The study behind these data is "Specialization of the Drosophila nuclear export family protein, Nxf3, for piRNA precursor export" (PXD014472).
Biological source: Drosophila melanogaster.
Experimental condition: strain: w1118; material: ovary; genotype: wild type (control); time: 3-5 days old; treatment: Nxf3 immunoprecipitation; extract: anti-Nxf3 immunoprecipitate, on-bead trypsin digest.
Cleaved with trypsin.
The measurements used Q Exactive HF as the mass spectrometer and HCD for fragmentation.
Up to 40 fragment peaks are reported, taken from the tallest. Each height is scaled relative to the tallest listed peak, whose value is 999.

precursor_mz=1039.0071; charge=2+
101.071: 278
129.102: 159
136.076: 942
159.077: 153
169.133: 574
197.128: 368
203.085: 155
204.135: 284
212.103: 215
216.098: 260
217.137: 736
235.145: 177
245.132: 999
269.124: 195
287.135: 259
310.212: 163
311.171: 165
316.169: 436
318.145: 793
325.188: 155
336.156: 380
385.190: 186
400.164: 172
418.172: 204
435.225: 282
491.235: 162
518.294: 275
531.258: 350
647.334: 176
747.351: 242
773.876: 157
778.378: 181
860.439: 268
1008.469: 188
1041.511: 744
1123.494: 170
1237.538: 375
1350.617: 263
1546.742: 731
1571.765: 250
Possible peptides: {"IMASQPVINDTEMETNVGK": "99%"}
Matched intensity: 64% | Cleavages seen: 11 of 18 | From protein: Something that sticks like glue, isoform A (snama, Q9XZ21) | Residues: 787-805 | Taxon: Drosophila melanogaster | Residues the ladder does not order: I1-M2, S4-Q5, P6-V7, T11-E12, T15-V17, G18-K19
Ions assigned:
204.135	y2
518.294	y5
647.334	y6
778.378	y7
1008.469	y9
1123.494	y10
1237.538	y11
1350.617	y12
1546.742	y14
773.876	y14^2
245.132	b2
316.169	b3
531.258	b5
129.102	y1-H2O
385.190	b4-H2O
217.137	a2
159.077	internal AS
169.133	internal PV-CO
197.128	internal PV
203.085	internal MA
216.098	internal SQ
269.124	internal ASQ-H2O
287.135	internal ASQ
310.212	internal PVI
325.188	internal QPV
418.172	internal MASQ
101.071	immonium Q